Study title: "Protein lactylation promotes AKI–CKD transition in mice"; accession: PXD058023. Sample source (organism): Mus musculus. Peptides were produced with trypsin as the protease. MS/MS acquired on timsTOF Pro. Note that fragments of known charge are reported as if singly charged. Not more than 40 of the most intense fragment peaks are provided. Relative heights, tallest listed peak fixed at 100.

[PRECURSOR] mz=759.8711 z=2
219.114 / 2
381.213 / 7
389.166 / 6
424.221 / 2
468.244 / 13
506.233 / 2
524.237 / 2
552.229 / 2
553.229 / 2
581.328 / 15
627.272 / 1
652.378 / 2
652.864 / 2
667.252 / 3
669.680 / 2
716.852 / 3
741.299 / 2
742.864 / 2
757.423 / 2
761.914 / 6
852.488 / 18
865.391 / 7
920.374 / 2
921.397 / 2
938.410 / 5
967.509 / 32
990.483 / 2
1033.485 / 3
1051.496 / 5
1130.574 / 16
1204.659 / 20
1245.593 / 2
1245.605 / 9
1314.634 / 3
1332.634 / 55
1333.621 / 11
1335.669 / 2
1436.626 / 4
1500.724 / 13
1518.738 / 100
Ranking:
1) SVSDYDGK(hib)LSSFK (probable, 90%)
Modifications: hydroxyisobutyrylation on K8; Formula: C67H103N15O25; Precursor error: +1.8 ppm; Bond coverage: 8 of 12; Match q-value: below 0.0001; Neutral mass: 1517.728 Da; Order taken from the database: S1-V2, G7-K8, S11-K13
Assigned peaks:
219.114 / 2 <?>
381.213 / 7 <y3>
389.166 / 6 <b4>
424.221 / 2 <?>
468.244 / 13 <y4>
506.233 / 2 <?>
524.237 / 2 <a5>
552.229 / 2 <b5>
553.229 / 2 <?>
581.328 / 15 <y5>
627.272 / 1 <?>
652.378 / 2 <?>
652.864 / 2 <?>
667.252 / 3 <b6>
669.680 / 2 <?>
716.852 / 3 <?>
741.299 / 2 <?>
742.864 / 2 <?>
757.423 / 2 <?>
761.914 / 6 <?>
852.488 / 18 <y7>
865.391 / 7 <?>
920.374 / 2 <?>
921.397 / 2 <?>
938.410 / 5 <b8>
967.509 / 32 <y8>
990.483 / 2 <?>
1033.485 / 3 <b9-H2O>
1051.496 / 5 <b9>
1130.574 / 16 <y9>
1204.659 / 20 <?>
1245.593 / 2 <?>
1245.605 / 9 <y10>
1314.634 / 3 <y11-H2O>
1332.634 / 55 <y11>
1333.621 / 11 <?>
1335.669 / 2 <?>
1436.626 / 4 <?>
1500.724 / 13 <?>
1518.738 / 100 <prec>